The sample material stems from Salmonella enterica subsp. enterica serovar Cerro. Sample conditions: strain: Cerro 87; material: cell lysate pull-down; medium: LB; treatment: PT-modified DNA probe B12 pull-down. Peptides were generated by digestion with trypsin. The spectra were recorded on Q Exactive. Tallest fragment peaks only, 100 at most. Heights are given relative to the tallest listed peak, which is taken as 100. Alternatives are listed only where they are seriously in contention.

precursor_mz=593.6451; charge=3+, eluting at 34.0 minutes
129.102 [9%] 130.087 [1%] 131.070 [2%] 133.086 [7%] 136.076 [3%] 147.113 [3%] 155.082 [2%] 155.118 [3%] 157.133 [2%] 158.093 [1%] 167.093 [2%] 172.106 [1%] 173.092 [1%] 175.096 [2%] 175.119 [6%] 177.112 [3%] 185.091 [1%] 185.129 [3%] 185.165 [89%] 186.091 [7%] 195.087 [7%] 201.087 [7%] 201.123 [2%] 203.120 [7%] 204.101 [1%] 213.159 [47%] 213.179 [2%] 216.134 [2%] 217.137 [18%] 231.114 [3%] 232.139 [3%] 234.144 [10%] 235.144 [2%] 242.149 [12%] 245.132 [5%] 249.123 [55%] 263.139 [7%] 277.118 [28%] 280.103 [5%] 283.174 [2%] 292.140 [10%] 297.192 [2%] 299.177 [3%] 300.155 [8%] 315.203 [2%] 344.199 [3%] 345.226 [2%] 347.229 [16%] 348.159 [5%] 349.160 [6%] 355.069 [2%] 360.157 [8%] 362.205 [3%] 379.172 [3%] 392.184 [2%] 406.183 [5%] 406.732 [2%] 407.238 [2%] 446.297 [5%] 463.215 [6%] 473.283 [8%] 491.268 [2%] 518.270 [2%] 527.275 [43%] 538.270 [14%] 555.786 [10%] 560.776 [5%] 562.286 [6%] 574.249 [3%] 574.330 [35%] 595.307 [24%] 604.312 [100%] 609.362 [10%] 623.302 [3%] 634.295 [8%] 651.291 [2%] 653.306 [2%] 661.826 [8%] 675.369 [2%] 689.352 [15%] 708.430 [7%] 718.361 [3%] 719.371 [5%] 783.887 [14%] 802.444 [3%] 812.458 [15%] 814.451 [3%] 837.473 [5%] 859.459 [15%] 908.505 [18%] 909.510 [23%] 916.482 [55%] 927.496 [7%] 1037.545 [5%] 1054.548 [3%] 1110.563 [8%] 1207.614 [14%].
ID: LVMLDPGHGGIDTGAIGR - 99%
Intensity explained: 62%; Bond coverage: 15 of 17; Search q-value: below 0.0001; Precursor neutral mass: 1777.913 Da; Order not shown by the fragments: L1-V2, G14-A15
Assignments:
175.119 → y1
232.139 → y2
345.226 → y3
473.283 → y5
574.330 → y6
689.352 → y7
802.444 → y8
859.459 → y9
916.482 → y10
527.275 → y11^2
1110.563 → y12
555.786 → y12^2
1207.614 → y13
604.312 → y13^2
661.826 → y14^2
718.361 → y15^2
783.887 → y16^2
213.159 → b2
344.199 → b3
158.093 → y1-NH3
518.270 → y11-H2O^2
595.307 → y13-H2O^2
653.306 → y14-NH3^2
185.165 → a2
155.082 → int. PG
157.133 → int. AI-CO
167.093 → int. GH-CO
185.129 → int. AI
195.087 → int. GH
203.120 → int. VM-CO
217.137 → int. ML-CO
231.114 → int. VM
242.149 → int. GAI
245.132 → int. ML
292.140 → int. PGH
349.160 → int. PGHG
360.157 → int. MLD
406.183 → int. PGHGG
Apparently also in the isolation window: FEAEVYVLSK (2+, m/z 592.81): y1 147.113, y2 234.144, b2 277.118, y3 347.229, y4 446.297, y5 609.362, y6 708.430, y7 837.473, y8 908.505, y9 1037.545